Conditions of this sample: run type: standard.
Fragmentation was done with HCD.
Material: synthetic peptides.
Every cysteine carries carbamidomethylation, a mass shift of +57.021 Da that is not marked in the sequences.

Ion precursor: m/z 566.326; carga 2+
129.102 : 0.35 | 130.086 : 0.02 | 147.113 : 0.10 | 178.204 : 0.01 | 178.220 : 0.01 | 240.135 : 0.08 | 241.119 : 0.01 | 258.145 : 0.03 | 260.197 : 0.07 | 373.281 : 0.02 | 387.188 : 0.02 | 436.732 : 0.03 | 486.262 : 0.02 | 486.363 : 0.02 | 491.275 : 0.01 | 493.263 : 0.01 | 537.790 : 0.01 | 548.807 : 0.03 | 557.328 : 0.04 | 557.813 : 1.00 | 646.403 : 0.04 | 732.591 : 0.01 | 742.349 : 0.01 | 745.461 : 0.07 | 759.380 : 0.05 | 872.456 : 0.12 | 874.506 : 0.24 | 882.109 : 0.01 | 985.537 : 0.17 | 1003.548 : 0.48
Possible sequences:
  KEEVCLLLK: secure
Chemical formula: C50H90N12O15S
Bond coverage: 8 of 8
Observed mass: 1130.637 Da
Stretches of unproven order: none
Fragment annotation:
129.102 : 0.35 (y1-H2O) | 130.086 : 0.02 (y1-NH3) | 147.113 : 0.10 (y1) | 178.204 : 0.01 (?) | 178.220 : 0.01 (?) | 240.135 : 0.08 (b2-H2O) | 241.119 : 0.01 (b2-NH3) | 258.145 : 0.03 (b2) | 260.197 : 0.07 (y2) | 373.281 : 0.02 (y3) | 387.188 : 0.02 (b3) | 436.732 : 0.03 (b7++) | 486.262 : 0.02 (b4) | 486.363 : 0.02 (y4) | 491.275 : 0.01 (?) | 493.263 : 0.01 (?) | 537.790 : 0.01 (?) | 548.807 : 0.03 (?) | 557.328 : 0.04 (?) | 557.813 : 1.00 (prec-NH3++) | 646.403 : 0.04 (y5) | 732.591 : 0.01 (?) | 742.349 : 0.01 (b6-NH3) | 745.461 : 0.07 (y6) | 759.380 : 0.05 (b6) | 872.456 : 0.12 (b7) | 874.506 : 0.24 (y7) | 882.109 : 0.01 (?) | 985.537 : 0.17 (b8) | 1003.548 : 0.48 (y8)